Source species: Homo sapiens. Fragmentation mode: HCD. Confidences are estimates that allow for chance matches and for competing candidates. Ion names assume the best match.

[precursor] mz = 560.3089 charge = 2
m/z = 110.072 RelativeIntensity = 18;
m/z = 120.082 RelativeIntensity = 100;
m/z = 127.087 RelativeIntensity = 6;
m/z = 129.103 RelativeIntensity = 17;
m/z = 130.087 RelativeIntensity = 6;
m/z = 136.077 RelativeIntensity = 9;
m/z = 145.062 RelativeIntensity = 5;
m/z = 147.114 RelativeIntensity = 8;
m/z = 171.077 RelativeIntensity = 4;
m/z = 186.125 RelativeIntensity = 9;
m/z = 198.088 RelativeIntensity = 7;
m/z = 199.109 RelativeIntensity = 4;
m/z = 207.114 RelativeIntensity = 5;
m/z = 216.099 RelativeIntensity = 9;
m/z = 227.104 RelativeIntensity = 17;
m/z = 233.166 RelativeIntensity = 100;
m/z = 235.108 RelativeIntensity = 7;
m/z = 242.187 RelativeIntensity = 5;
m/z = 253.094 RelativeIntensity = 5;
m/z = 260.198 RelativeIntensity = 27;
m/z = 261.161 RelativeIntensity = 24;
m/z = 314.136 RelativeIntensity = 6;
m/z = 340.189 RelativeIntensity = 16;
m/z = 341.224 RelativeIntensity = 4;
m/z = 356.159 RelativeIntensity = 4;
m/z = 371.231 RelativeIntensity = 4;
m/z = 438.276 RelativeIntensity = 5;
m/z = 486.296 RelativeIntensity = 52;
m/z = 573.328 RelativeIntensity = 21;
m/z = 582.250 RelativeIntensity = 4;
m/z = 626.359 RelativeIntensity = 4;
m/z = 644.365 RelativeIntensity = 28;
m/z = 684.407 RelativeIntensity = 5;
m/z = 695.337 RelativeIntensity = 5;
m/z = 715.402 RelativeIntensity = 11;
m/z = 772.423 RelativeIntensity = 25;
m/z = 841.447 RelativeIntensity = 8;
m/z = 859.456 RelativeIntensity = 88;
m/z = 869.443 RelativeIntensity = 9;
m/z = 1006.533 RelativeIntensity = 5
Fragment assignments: 147.114 -> y1 +K, 260.198 -> y2 +L, 486.296 -> y4 +PE, 573.328 -> y5 +S, 644.365 -> y6 +A, 715.402 -> y7 +A, 772.423 -> y8 +G, 859.456 -> y9 +S, 1006.533 -> y10 +F, 261.161 -> b2 +LF, 129.103 -> y1-H2O, 130.087 -> y1-NH3, 242.187 -> y2-H2O, 371.231 -> y3-H2O, 626.359 -> y6-H2O, 841.447 -> y9-H2O, 233.166 -> a2, 145.062 -> internal-SG, 198.088 -> internal-SGA-H2O, 199.109 -> internal-PE-CO, 207.114 -> internal-FS-CO, 216.099 -> internal-SGA, 227.104 -> internal-PE, 235.108 -> internal-FS, 314.136 -> internal-SPE, 340.189 -> internal-PEL, 120.082 -> immonium F
Best candidate: LFSGAASPELK
Certainty: 0.99
Modifications: none | Molecular formula: C51H82N12O16 | Calculated monoisotopic mass: 1118.5972 Da | Mass error: +5.4 ppm | Explained intensity: 88% | From protein: Zinc finger and BTB domain-containing protein 39 (ZBTB39, O15060) | Position in protein: 442-452 | Taxon: Homo sapiens | Precursor neutral mass: 1118.603 Da